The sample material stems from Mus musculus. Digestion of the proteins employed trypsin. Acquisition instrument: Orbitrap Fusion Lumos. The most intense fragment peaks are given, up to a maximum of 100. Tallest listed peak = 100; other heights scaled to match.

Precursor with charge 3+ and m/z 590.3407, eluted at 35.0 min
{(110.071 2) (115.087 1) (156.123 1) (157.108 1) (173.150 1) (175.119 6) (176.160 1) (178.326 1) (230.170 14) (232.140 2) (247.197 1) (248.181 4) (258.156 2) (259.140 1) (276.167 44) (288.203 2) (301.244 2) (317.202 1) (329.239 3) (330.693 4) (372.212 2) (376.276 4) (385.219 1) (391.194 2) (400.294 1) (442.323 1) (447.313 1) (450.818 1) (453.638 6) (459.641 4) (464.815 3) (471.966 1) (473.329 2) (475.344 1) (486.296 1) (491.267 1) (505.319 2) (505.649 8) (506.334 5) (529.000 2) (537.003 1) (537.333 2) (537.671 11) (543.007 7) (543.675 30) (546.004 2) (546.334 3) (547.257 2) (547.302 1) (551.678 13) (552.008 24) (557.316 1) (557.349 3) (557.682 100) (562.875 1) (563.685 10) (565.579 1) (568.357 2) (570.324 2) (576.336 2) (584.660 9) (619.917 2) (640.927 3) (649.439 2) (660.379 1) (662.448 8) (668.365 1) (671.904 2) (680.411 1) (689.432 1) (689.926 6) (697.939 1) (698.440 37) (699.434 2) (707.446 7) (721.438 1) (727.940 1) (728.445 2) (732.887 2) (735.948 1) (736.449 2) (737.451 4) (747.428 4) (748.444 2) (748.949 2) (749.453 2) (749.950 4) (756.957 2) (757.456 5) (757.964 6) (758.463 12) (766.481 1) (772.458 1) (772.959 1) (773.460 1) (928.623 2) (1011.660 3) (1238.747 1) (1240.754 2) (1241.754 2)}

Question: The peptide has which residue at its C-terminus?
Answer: R = arginine.

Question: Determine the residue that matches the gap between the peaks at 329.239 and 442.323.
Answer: The distance between the peaks is 113.084, which fits the residue mass of leucine or isoleucine (L/I), 113.084.

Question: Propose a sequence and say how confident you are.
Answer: (+229.16)-VLK(+229.16)ET(+79.97)IRDTR, 0.99

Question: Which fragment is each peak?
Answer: 157.108 y1-H2O | 175.119 y1 | 230.170 cleaved tag | 258.156 y2-H2O | 259.140 y2-NH3 | 276.167 y2 | 301.244 a1 | 329.239 b1 | 330.693 y5 2+ | 372.212 y6-H3PO4 2+ | 385.219 internal IRD | 391.194 y3 | 400.294 b3 2+ | 442.323 b2 | 464.815 b4 2+ | 506.334 b5-H3PO4 2+ | 557.682 precursor-H3PO4 3+ | 562.875 b6-H3PO4 2+ | 584.660 precursor-NH3 3+ | 640.927 b7-H3PO4 2+ | 660.379 y5 | 671.904 y9-H3PO4 2+ | 698.440 b8-H3PO4 2+ | 747.428 b8 2+ | 928.623 b4 | 1011.660 b5-H3PO4